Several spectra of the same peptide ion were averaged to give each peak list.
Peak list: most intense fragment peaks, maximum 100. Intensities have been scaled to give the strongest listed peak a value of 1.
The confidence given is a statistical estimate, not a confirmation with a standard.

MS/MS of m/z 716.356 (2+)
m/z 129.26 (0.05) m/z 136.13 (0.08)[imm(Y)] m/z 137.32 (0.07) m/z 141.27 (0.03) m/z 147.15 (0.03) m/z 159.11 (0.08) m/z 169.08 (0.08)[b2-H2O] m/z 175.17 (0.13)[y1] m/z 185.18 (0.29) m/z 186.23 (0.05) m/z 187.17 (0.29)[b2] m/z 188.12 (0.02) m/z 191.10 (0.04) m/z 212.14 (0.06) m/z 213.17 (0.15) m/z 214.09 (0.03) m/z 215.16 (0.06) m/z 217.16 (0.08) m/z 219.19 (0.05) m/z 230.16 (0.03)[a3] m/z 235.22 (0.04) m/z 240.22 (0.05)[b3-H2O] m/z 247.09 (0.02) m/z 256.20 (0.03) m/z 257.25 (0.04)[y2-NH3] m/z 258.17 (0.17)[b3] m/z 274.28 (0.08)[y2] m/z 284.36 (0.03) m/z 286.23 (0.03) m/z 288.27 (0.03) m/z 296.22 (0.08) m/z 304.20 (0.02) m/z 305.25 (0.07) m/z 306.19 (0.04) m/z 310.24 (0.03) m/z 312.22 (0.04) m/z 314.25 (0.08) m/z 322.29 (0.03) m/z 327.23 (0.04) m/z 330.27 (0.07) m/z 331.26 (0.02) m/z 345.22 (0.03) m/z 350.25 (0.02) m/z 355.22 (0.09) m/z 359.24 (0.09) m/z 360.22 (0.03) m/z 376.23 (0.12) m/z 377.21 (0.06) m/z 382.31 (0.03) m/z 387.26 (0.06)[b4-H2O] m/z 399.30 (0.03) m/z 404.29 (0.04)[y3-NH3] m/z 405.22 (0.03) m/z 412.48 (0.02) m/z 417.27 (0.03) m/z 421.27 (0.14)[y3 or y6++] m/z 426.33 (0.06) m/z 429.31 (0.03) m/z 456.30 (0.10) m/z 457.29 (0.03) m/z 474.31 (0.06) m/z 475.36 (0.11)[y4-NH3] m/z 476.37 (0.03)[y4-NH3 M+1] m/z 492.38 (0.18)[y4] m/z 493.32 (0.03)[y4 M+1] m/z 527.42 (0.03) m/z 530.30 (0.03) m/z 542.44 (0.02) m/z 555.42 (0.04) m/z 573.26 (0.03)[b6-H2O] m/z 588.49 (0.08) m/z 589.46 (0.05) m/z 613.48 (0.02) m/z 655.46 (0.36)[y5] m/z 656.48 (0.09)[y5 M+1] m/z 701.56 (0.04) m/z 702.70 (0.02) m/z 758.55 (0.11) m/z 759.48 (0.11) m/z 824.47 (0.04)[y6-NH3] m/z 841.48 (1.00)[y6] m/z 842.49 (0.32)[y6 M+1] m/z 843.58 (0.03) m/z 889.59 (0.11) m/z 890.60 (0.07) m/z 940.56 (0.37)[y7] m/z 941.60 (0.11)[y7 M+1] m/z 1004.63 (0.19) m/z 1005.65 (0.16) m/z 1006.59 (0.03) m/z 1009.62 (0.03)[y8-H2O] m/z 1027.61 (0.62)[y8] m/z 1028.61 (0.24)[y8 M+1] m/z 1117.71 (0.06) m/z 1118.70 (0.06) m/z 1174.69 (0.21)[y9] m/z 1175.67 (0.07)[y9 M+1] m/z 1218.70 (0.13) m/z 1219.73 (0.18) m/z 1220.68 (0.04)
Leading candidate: EGAFSVWYAFVR
Assignment confidence: secure, 99%
Calculated mass: 1430.6983 Da | Stretches of unproven order: E1-G2, A9-F10

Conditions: The sample under study is from Zea mays. Fragmented by HCD. Expect fragment mass errors of up to 0.5 m/z.